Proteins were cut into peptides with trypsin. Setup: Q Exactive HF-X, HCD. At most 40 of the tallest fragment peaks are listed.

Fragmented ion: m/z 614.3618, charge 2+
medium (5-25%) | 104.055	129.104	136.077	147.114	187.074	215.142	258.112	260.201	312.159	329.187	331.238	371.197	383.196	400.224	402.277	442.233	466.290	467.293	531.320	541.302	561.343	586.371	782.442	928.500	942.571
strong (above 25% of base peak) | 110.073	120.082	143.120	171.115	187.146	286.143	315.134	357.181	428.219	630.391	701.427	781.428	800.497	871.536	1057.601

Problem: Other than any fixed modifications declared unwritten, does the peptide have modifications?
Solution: No, none.

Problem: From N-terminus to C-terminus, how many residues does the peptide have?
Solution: Residue count: 13.

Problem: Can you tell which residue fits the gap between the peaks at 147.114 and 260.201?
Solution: The separation is 113.087, consistent with leucine or isoleucine (L/I) at residue mass 113.084.

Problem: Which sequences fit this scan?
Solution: GLDAAVAVEAALK
Assignment confidence: firm
Alternative assignments: none found

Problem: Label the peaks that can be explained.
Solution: 129.104 = y(1)-18, 143.120 = a(2), 147.114 = y(1), 171.115 = b(2), 187.074 = DA internal, 258.112 = DAA internal, 260.201 = y(2), 286.143 = b(3), 329.187 = a(4), 331.238 = y(3), 357.181 = b(4), 371.197 = LDAA internal, 400.224 = a(5), 402.277 = y(4), 428.219 = b(5), 531.320 = y(5), 630.391 = y(6), 701.427 = y(7), 800.497 = y(8), 871.536 = y(9), 942.571 = y(10), 1057.601 = y(11)

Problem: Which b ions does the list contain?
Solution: b2, b3, b4 and b5.

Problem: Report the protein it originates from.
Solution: Glutamine--fructose-6-phosphate aminotransferase [isomerizing] (glmS, A0AB35G0H0, Leuconostoc gelidum), residues 470 to 482; number of other genes with the same peptide: 2.

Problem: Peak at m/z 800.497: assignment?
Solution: The ion y(8) accounts for m/z 800.497: the last 8 residues (VAVEAALK), charge 1+.